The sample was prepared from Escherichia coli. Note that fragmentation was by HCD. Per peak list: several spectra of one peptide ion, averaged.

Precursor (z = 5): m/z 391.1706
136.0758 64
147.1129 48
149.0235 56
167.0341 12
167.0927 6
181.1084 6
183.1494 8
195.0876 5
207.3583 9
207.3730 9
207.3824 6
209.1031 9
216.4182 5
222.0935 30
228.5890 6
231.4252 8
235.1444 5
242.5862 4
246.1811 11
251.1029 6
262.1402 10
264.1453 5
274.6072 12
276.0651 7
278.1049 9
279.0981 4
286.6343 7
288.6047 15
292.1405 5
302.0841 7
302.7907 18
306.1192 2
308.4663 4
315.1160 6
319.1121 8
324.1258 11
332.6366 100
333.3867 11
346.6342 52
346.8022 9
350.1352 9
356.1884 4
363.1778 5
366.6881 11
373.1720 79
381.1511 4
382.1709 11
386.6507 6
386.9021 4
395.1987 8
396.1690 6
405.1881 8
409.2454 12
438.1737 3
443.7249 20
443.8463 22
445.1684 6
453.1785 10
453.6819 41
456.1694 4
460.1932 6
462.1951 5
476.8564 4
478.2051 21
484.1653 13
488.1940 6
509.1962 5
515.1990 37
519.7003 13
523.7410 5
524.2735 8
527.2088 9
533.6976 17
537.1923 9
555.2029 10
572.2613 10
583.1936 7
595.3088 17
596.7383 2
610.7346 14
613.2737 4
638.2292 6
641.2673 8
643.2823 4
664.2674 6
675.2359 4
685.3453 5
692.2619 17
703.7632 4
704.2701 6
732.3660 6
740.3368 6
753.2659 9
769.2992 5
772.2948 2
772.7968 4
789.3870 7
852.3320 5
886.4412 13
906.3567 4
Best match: DALY(ph)QT(ph)ITHGAPN(deam)YVK (45%); else DALY(ph)QTIT(ph)HGAPN(deam)YVK (20%); else DALYQT(ph)IT(ph)HGAPN(deam)YVK (20%)
Too few site-determining ions to place the modification firmly.
Source protein: Uncharacterized oxidoreductase YhhX (yhhX, P46853); Location: 303-318; Organism: Escherichia coli
Assigned peaks, assuming the first:
- 136.0758: immonium Y
- 147.1129: y1
- 246.1811: y2
- 409.2454: y3
- 443.7249: y8(2+)
- 524.2735: y4
- 772.2948: b13(2+)
- 772.7968: b13(2+) M+1
- 886.4412: y8